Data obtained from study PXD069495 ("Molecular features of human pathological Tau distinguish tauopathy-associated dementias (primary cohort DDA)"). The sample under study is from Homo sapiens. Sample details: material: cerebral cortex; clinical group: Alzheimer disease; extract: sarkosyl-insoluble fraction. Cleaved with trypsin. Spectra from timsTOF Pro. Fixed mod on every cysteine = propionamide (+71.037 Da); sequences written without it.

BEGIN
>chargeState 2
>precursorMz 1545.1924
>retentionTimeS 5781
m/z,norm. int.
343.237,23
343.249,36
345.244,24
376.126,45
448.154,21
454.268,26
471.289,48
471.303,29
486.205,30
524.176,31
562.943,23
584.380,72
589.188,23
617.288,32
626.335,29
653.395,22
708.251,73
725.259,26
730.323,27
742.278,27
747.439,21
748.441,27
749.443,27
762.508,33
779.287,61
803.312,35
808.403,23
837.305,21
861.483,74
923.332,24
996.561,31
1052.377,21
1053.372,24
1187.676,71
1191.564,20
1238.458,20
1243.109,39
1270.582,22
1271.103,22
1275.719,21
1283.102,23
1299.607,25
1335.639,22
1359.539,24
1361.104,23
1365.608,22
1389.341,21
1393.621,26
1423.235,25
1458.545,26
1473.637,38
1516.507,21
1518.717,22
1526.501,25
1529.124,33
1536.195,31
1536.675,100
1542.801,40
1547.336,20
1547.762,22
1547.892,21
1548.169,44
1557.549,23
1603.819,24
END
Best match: SSMDEGTAGSEAMATEEMSNLVNYIQPVK
Est. probability: 90%
Competing matches: none
Mods: none; Formula: C127H205N33O50S3; Theoretical neutral mass: 3088.3675 Da; Mass error: +0.9 ppm; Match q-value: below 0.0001; Measured neutral mass: 3088.370 Da
Marked peaks: {"y3": 343.237, "y4-NH3": 454.268, "y4": 471.289, "y5": 584.380, "b6-H2O": 589.188, "b7": 708.251, "y6": 747.439, "b8": 779.287, "y7": 861.483, "b10": 923.332, "b11": 1052.377, "b11 13C": 1053.372, "y10": 1187.676, "y22²⁺": 1191.564, "y24²⁺": 1270.582, "precursor-H2O²⁺": 1536.195, "precursor-NH3²⁺": 1536.675}